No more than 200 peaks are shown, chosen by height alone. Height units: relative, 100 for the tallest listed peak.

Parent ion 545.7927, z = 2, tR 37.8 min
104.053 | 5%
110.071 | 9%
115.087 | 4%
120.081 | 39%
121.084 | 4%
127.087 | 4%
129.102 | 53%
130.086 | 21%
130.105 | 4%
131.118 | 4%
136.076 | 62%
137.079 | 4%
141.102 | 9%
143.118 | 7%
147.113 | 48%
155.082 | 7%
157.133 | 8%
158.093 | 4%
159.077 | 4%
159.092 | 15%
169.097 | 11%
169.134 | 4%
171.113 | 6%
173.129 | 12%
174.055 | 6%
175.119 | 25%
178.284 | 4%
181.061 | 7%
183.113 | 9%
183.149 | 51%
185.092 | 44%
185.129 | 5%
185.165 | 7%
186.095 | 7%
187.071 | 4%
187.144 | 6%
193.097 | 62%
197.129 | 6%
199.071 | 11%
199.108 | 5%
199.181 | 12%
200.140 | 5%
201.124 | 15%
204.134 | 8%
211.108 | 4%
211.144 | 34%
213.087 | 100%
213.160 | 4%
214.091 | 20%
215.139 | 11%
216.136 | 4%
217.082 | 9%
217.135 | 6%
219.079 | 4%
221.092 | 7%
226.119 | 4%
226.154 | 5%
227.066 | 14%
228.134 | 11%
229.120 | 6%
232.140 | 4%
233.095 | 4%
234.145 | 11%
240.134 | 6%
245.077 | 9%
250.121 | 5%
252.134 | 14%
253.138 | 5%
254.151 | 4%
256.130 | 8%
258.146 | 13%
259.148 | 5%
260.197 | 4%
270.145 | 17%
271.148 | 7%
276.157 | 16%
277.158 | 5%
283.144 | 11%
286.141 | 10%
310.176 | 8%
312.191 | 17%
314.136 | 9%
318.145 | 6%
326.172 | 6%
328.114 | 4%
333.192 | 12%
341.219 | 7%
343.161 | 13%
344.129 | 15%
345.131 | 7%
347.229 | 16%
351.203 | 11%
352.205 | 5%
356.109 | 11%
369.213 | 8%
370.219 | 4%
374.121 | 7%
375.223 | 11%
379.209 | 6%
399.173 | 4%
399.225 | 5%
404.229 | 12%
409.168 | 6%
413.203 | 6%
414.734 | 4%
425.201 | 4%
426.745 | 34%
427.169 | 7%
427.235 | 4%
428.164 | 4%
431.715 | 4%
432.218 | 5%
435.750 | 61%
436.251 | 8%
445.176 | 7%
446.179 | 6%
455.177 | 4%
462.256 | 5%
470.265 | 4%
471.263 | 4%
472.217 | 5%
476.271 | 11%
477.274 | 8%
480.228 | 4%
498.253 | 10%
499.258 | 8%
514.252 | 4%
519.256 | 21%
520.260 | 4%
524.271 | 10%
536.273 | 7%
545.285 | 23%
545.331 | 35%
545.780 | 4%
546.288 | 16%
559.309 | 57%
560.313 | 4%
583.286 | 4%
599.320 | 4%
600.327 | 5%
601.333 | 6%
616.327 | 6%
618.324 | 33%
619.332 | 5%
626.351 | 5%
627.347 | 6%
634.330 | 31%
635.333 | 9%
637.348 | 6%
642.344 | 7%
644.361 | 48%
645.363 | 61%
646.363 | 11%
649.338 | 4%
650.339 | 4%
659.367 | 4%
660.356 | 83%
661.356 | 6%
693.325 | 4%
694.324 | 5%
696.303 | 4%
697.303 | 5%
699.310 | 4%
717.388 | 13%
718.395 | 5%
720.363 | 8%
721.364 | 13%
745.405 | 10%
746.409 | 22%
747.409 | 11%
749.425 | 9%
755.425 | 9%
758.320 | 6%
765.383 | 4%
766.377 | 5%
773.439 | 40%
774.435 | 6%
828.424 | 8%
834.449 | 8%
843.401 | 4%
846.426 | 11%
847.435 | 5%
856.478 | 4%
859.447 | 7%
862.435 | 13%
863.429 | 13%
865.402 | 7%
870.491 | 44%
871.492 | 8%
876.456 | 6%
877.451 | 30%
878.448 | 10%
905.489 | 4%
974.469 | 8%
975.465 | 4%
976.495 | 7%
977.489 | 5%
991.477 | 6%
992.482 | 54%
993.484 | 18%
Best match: GYPLTPN(deam)LSK
Assignment confidence: 98%
Other candidates: n/a
Modifications: deamidation on N7
Calculated monoisotopic mass: 1089.5706 Da
Precursor error: +0.2 ppm
Matched peaks: 129.102 y1-H2O | 130.086 y1-NH3 | 130.105 y1-H2O+i | 136.076 Y immonium | 137.079 Y immonium+i | 147.113 y1 | 193.097 a2 | 216.136 y2-H2O | 221.092 b2 | 234.145 y2 | 312.191 internal PLT | 314.136 internal TPN(deam) | 318.145 b3 | 326.172 internal PN(deam)L | 347.229 y3 | 413.203 internal PN(deam)LS | 426.745 y8-H2O^2 | 427.235 y8-NH3^2 | 435.750 y8^2 | 436.251 y8^2+i | 462.256 y4 | 524.271 internal PLTPN(deam) | 559.309 y5 | 560.313 y5+i | 642.344 y6-H2O | 660.356 y6 | 661.356 y6+i | 755.425 y7-H2O | 773.439 y7 | 870.491 y8 | 871.492 y8+i

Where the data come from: Digest: trypsin. Analysis was carried out on Orbitrap Fusion Lumos.